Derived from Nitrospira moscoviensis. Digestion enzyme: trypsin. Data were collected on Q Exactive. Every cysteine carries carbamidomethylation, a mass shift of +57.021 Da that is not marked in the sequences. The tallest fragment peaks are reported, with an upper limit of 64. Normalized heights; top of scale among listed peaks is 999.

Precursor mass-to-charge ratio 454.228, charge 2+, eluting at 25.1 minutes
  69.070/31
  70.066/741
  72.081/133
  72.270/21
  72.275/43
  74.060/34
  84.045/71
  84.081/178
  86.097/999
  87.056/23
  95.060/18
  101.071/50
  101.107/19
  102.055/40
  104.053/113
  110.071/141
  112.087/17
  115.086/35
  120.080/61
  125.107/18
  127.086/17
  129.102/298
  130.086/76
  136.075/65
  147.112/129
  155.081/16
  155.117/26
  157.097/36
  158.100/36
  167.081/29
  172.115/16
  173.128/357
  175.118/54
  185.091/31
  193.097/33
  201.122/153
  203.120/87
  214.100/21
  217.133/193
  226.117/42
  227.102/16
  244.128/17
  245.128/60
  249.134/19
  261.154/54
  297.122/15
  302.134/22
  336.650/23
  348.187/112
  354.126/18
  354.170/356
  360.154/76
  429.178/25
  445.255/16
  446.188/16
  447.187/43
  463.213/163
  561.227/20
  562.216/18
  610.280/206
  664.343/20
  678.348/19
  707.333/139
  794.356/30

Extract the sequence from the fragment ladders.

Precursor (2+) at m/z 454.228: neutral mass 906.441 Da.

In the y series, reading runs from the C-terminus and begins at water plus a proton (19.018):
y1 147.112: +128.094 = K
y2 261.154: +114.042 = N
y3 348.187: +87.033 = S
y4 463.213: +115.026 = D
y5 610.280: +147.067 = F
y6 707.333: +97.053 = P
Last y ion to whole peptide (MH+): 200.12 = a gap that fits L/I + S, or T + V (order open)

What the steps support is {200.12}PFDSNK; they leave the rest open.

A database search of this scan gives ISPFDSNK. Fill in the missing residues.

200.12 = IS (calculated 200.116)
Total: 906.445 Da calculated, 906.441 Da from the precursor.

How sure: near certain, 99%
Ions assigned: 70.07 Imm-P, 84.08 Imm-K-17, 86.10 Imm-L/I, 87.06 Imm-N, 101.11 Imm-K, 120.08 Imm-F, 129.10 y1-18, 130.09 y1-17, 147.11 y1, 157.10 int SP-28, 167.08 int SP-18, 173.13 a2, 185.09 int SP, 201.12 b2, 217.13 int PF-28, 244.13 y2-17, 245.13 int PF, 261.15 y2, 348.19 y3, 354.17 y6^2, 360.15 int PFD, 446.19 y4-17, 447.19 int SPFD, 463.21 y4, 561.23 int PFDSN, 610.28 y5, 707.33 y6